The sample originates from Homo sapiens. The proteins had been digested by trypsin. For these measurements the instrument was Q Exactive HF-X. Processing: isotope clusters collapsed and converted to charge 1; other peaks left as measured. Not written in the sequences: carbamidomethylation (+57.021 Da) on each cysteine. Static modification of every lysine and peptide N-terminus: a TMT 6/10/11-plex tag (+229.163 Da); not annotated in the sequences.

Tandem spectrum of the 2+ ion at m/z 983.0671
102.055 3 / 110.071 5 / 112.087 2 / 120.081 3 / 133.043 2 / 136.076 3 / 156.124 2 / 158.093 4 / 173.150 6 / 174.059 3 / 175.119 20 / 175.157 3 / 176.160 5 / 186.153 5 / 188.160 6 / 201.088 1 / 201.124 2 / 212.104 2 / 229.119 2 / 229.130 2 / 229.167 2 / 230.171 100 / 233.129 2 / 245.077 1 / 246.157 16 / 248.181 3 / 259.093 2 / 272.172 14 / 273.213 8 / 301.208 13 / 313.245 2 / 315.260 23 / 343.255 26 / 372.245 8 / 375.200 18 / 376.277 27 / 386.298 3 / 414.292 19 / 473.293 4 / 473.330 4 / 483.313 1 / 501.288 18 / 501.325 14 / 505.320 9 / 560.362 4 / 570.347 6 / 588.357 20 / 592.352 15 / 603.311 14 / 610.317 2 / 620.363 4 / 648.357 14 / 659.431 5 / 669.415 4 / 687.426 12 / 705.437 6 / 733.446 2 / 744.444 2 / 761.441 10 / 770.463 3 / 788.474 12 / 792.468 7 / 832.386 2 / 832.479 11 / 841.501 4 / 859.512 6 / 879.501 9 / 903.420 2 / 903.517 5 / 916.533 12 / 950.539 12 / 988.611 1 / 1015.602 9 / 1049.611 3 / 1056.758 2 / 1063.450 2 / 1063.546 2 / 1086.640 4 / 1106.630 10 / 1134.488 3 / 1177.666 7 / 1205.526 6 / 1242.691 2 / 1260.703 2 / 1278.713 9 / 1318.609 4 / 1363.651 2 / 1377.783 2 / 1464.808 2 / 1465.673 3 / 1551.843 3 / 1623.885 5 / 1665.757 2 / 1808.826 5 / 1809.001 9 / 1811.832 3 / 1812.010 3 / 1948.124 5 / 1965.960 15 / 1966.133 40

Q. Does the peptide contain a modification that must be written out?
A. The answer is no.

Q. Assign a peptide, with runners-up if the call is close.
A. IASSVTAGVASSLSEK (confidence 99%)

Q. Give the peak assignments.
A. 230.171: whole tag; 376.277: y1; 343.255: b1; 315.260: a1; 588.357: b4; 414.292: b2; 592.352: y3; 501.325: b3; 916.533: b8; 788.474: b6; 687.426: b5; 950.539: y7; 1106.630: y9; 879.501: y6; 1278.713: y11; 1015.602: b9; 505.320: y2; 1177.666: y10; 792.468: y5; 859.512: b7; 570.347: b4-H2O; 705.437: y4; 659.431: a5; 841.501: b7-H2O; 669.415: b5-H2O; 560.362: a4; 473.330: a3; 1086.640: b10; 386.298: a2; 102.055: immonium E; 1049.611: y8; 1551.843: y14; 770.463: b6-H2O; 1242.691: b12-H2O; 1464.808: y13; 1260.703: b12; 1377.783: y12; 483.313: b3-H2O

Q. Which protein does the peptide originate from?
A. Protein NEDD1 (NEDD1, Q8NHV4), residues 555 to 570.

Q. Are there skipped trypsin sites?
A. There are none.